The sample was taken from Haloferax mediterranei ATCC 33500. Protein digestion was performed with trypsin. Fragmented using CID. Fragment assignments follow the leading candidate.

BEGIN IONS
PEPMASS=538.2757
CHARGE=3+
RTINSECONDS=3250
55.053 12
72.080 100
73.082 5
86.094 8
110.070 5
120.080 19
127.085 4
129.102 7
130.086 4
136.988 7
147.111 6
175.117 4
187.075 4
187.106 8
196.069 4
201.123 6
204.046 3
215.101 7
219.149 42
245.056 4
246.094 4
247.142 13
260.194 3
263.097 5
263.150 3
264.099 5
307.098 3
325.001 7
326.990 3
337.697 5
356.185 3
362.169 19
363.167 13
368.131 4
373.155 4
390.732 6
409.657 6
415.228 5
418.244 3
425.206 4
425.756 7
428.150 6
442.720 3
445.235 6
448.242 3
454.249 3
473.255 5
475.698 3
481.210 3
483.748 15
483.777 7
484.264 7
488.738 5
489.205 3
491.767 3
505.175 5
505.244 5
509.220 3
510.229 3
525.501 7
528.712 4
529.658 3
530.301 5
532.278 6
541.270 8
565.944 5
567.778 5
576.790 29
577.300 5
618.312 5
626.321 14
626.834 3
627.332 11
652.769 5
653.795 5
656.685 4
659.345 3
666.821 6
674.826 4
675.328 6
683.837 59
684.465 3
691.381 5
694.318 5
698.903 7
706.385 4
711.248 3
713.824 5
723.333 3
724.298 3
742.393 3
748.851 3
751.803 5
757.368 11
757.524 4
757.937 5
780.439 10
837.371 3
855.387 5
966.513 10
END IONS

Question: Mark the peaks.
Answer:
m/z 175.117: y_1
m/z 530.301: y_4
m/z 780.439: y_6
m/z 390.732: y_6^2+
m/z 966.513: y_8
m/z 483.748: y_8^2+
m/z 541.270: y_9^2+
m/z 576.790: y_10^2+
m/z 626.321: y_11^2+
m/z 683.837: y_12^2+
m/z 757.368: y_13^2+
m/z 505.244: y_13^3+
m/z 247.142: b_2
m/z 362.169: b_3
m/z 532.278: b_5
m/z 567.778: y_10-18^2+
m/z 674.826: y_12-18^2+
m/z 675.328: y_12-17^2+
m/z 748.851: y_13-17^2+
m/z 219.149: a_2
m/z 187.106: internal DV-28
m/z 215.101: internal DV
m/z 72.080: imm. V
m/z 86.094: imm. L/I
m/z 110.070: imm. H
m/z 120.080: imm. F
m/z 73.082: imm. V isotope

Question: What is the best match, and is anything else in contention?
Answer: VFDVADGEHIQNIR
Assignment confidence: near certain, 99%
Other possibilities: -